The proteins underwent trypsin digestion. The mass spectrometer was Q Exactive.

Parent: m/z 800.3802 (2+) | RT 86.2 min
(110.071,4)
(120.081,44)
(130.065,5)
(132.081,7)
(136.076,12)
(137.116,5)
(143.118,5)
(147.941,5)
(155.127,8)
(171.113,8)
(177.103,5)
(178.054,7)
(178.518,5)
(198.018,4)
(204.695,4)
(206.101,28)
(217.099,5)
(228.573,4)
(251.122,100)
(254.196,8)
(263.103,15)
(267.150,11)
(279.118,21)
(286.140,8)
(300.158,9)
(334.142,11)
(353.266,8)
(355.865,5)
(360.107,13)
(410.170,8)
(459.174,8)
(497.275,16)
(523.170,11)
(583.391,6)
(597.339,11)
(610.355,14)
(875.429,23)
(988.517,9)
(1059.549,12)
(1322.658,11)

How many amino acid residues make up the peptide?
It contains 13 residues.

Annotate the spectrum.
Imm-F (120.081) | Imm-Y (136.076) | y1-H2O (137.116) | y1 (155.127) | a2 (251.122) | y2 (254.196) | internal FD (263.103) | b2 (279.118) | internal DAL (300.158) | internal FDA (334.142) | y3 (353.266) | internal DED (360.107) | internal FFD (410.170) | internal DEDV (459.174) | internal YDED (523.170) | y5 (597.339) | y7 (875.429) | y8 (988.517) | y9 (1059.549)

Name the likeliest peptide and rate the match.
MFFDALYDEDVVK(+8)
Confidence: near certain, 99%

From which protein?
Eukaryotic translation initiation factor 4 gamma 1 (EIF4G1, Q04637), residues 1544 to 1556.

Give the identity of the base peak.
The peak at m/z 251.122 is a2: the first 2 residues (MF), charge 1+, minus CO.

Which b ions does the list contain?
b2.